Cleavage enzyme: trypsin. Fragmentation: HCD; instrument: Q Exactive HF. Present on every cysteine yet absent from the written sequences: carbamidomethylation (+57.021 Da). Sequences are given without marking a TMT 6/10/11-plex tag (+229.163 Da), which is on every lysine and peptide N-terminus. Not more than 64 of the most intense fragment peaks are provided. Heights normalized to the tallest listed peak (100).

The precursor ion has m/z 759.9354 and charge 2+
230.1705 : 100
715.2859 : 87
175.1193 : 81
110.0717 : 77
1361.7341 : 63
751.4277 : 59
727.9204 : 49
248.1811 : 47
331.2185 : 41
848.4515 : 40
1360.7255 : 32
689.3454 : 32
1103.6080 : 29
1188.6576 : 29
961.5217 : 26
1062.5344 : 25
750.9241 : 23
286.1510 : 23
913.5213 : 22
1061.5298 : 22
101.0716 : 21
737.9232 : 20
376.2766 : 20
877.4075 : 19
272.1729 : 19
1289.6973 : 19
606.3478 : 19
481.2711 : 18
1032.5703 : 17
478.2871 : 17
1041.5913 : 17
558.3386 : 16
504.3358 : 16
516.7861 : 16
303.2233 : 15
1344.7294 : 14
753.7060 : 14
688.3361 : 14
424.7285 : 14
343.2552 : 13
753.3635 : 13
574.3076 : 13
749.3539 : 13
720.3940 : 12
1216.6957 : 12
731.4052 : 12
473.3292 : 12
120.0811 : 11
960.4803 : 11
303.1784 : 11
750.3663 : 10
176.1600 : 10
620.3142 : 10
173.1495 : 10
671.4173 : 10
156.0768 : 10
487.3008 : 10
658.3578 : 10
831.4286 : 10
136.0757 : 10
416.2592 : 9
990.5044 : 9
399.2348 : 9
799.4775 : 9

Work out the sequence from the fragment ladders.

The precursor's neutral mass is 1517.856 Da, given m/z 759.9354 and charge 2+.

Here is the y series, read from the C-terminus and starting from water plus a proton (19.018):
y1 175.1193: +156.1015 = R
y2 303.1784: +128.0591 = Q
y3 416.2592: +113.0808 = L/I
y4 487.3008: +71.0416 = A
y5 558.3386: +71.0378 = A
y6 671.4173: +113.0787 = L/I
y7 799.4775: +128.0602 = Q
y8 913.5213: +114.0438 = N
y9 1041.5913: +128.0700 = Q
y10 1188.6576: +147.0663 = F
Gap between the last y ion and the whole peptide (MH+): 330.21 = T with the terminal +229.16

b ladder as read from the N-terminus, with a proton (1.007) as the base:
b1 331.2185: +330.2112 = T with the terminal +229.16
b2 478.2871: +147.0686 = F
b3 606.3478: +128.0607 = Q
b4 720.3940: +114.0462 = N
b5 848.4515: +128.0575 = Q
b6 961.5217: +113.0702 = L/I
b7 1032.5703: +71.0486 = A
b8 1103.6080: +71.0377 = A
b9 1216.6957: +113.0877 = L/I
Subtracting water and the last b ion from MH+: 284.16 = a gap consistent with Q + R

Spectrum assigned to TFQNQIAAIQR (calc. 1517.852 Da). The mass differences alone cannot distinguish L from I.

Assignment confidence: secure, 99%
Fragment ions: 101.0716 -> Q immonium, 120.0811 -> F immonium, 175.1193 -> y(1), 230.1705 -> cleaved tag, 286.1510 -> y(2)-NH3, 303.1784 -> y(2), 303.2233 -> a(1), 331.2185 -> b(1), 399.2348 -> y(3)-NH3, 416.2592 -> y(3), 478.2871 -> b(2), 487.3008 -> y(4), 558.3386 -> y(5), 606.3478 -> b(3), 671.4173 -> y(6), 720.3940 -> b(4), 750.9241 -> precursor-H2O^2+, 751.4277 -> precursor-NH3^2+, 799.4775 -> y(7), 831.4286 -> b(5)-NH3, 848.4515 -> b(5), 913.5213 -> y(8), 961.5217 -> b(6), 1032.5703 -> b(7), 1041.5913 -> y(9), 1103.6080 -> b(8), 1188.6576 -> y(10), 1216.6957 -> b(9), 1344.7294 -> b(10)